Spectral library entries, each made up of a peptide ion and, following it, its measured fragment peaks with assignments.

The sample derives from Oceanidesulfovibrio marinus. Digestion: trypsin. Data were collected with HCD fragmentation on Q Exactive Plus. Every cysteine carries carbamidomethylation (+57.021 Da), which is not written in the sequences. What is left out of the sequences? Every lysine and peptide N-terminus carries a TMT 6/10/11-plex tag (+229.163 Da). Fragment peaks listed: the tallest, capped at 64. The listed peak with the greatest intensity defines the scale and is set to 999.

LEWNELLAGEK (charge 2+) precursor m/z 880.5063
<pre>
	120.081,410
	136.075,163
	155.081,99
	159.092,73 W immonium
	173.149,56
	175.119,106
	175.156,72
	220.118,64
	220.132,54
	220.244,60
	230.170,999 intact tag
	248.180,100
	315.258,222 a1
	343.254,564 b1
	350.731,59
	376.275,824 y1
	397.171,167
	444.301,125 a2
	454.193,58
	472.296,653 b2
	499.229,160
	505.318,133 y2
	532.366,80
	548.813,486
	562.340,495 y3
	572.762,68
	605.317,87
	628.390,51
	630.383,69 a3
	633.376,478 y4
	654.295,63
	658.375,199 b3
	700.455,613
	746.461,296 y5
	772.418,144 b4
	852.403,54
	859.545,214 y6
	871.498,151 prec-H2O++
	871.995,331 prec-NH3++
	872.987,81
	873.471,59 a5
	901.462,266 b5
	944.539,82
	988.583,95 y7
	997.449,214
	999.569,74
	1014.548,230 b6
	1096.622,190
	1102.629,192 y8
	1127.629,253 b7
	1144.518,161
	1153.642,157
	1179.589,58
	1198.664,167 b8
	1243.586,161
	1255.693,59 b9
	1288.708,215 y9
	1384.737,95 b10
	1417.750,151 y10
	1530.835,65
	1601.874,118
	1602.872,216
	1603.882,245
	1604.882,271
</pre>
Certainty: 0.99

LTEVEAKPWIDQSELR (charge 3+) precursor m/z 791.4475
<pre>
	136.075,34
	158.092,49 y1-NH3
	175.119,366 y1
	175.156,33
	176.159,55
	197.855,64
	197.867,54
	197.938,68
	197.950,68
	198.022,44
	198.034,39
	230.170,518 intact tag
	271.175,66 y2-NH3
	288.202,713 y2
	298.175,45
	315.259,106 a1
	343.253,267 b1
	376.275,34
	411.259,32
	444.301,83 b2
	473.328,42
	572.293,46 y9++
	573.343,159 b3
	601.381,113
	614.322,48 y5-H2O
	614.876,81
	615.378,999 b7++
	632.335,608 y5
	672.413,87 b4
	742.946,33
	743.446,33
	747.364,76 y6
	750.923,74 y10++
	756.943,119 b9++
	760.408,211
	776.773,83
	785.443,162 prec-H2O+++
	786.441,290 y11++
	796.897,35
	799.489,32
	801.454,174 b5
	813.485,131 b10++
	850.962,38 y12++
	851.465,49 y12++ 13C
	860.449,53 y7
	871.000,655 b11++
	887.500,32
	889.518,37
	900.496,111 y13++
	935.028,67 b12++
	965.016,36 y14++
	978.542,37 b13++
	1015.540,180 y15++
	1029.073,44
	1034.058,31 b14-H2O++
	1043.066,336 b14++
	1046.531,33 y8
	1072.079,101
	1073.620,31
	1099.090,59
	1107.600,193
	1108.102,431
	1143.578,432 y9
	1229.749,39 b7
</pre>
Certainty: 0.99

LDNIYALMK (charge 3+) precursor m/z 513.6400
<pre>
	104.053,48 M immonium
	112.112,16
	119.049,29
	120.081,65
	133.043,24
	136.076,999 Y immonium
	157.133,56 int(AL-CO)
	166.086,21
	169.133,47
	171.113,17
	175.119,13
	183.149,20
	185.128,25 int(AL)
	197.128,50
	199.107,18
	207.113,40 int(YA-CO)
	211.144,30
	217.137,39
	230.170,126 intact tag
	235.107,44 int(YA)
	241.154,22
	254.162,14 y2++
	269.149,12
	310.703,14 y3++
	343.208,23
	343.253,37 b1
	362.259,16
	375.272,22
	376.275,556 y1
	415.250,19
	424.255,19
	424.738,29
	438.273,14
	456.338,30
	458.280,72 b2
	475.343,20
	489.359,41
	506.313,26
	507.316,557 y2
	509.314,19
	529.317,22
	539.338,32
	544.329,24 a3
	569.422,26
	571.321,18
	572.323,412 b3
	612.338,21
	617.356,16
	620.400,236 y3
	638.449,19
	657.413,128 a4
	684.405,22
	685.407,555 b4
	691.437,213 y4
	729.452,30
	744.454,18
	780.413,14
	781.419,15
	820.477,21 a5
	848.471,132 b5
	854.500,39 y5
	891.510,15 a6
	919.508,169 b6
	1032.590,15 b7
</pre>
Certainty: 0.99

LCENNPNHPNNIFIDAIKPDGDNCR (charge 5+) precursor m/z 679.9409
<pre>
	110.071,93 H immonium
	120.081,999 F immonium
	133.086,200
	136.076,150
	175.119,87 y1
	177.112,98
	212.103,56 int(NP)
	229.118,71 int(ID)
	230.170,274 intact tag
	233.164,102
	261.090,60
	300.154,58 int(IDA)
	326.145,119 int(NNP)
	343.254,70 b1
	376.186,52 int(FID)
	376.275,113
	386.259,102
	417.163,125 y7++
	430.709,55
	437.210,46
	439.230,58 int(PNNI)
	449.192,209 y3
	471.347,52 int(IK)
	477.739,169
	481.254,59
	486.745,63
	503.284,68 b2
	506.232,53
	542.386,95 int(AIK)
	582.286,58
	589.291,49
	590.271,53
	595.792,275 y8++
	604.787,125 b8++
	621.240,277 y5
	632.326,63 b3
	645.039,376
	652.334,225 y9++
	657.413,179 int(DAIK)
	671.465,68
	687.853,451 y10++
	710.335,89 b10++
	744.851,52
	745.366,728 y11++
	753.359,120
	758.843,111 b11-NH3++
	767.356,862 b11++
	800.406,122
	801.908,443 y12++
	805.426,51
	809.900,142
	815.388,62 b12-NH3++
	823.898,537 b12++
	833.320,357 y7
	859.453,51
	860.416,66 b5
	873.412,56
	875.442,315 y13++
	883.433,46
	897.432,274 b13++
	918.450,83
	972.482,72
	1071.517,57 b7
	1208.567,108 b8
</pre>
Certainty: 0.99